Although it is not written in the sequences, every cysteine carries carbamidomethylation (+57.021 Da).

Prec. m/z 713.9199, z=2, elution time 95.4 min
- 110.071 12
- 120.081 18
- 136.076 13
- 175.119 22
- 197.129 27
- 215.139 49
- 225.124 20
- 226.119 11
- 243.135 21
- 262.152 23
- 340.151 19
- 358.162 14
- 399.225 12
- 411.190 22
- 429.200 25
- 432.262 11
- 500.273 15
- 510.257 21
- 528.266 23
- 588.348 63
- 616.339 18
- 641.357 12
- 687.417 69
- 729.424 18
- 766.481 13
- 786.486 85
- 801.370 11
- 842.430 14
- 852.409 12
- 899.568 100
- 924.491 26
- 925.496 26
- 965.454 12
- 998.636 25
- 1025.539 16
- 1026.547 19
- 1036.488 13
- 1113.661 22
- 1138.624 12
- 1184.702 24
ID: ELADVIVVGVGTVR
Confidence: confident
Calculated monoisotopic mass: 1425.8191 Da; Share of listed intensity explained: 65%; Measured neutral mass: 1425.825 Da
Assigned peaks: 175.12 = y1+, 215.14 = a2+, 225.12 = b2-H2O+, 243.14 = b2+, 399.23 = internal LADV, 411.19 = b4-H2O+, 429.20 = b4+, 432.26 = y4+, 500.27 = a5+, 510.26 = b5-H2O+, 528.27 = b5+, 588.35 = y6+, 641.36 = b6+, 687.42 = y7+, 786.49 = y8+, 899.57 = y9+, 998.64 = y10+, 1113.66 = y11+, 1184.70 = y12+

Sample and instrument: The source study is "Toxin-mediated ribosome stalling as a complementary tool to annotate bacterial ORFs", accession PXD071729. Source species: Mycobacterium tuberculosis H37Rv. The peptides come from proteins digested with trypsin. MS used: Orbitrap Eclipse.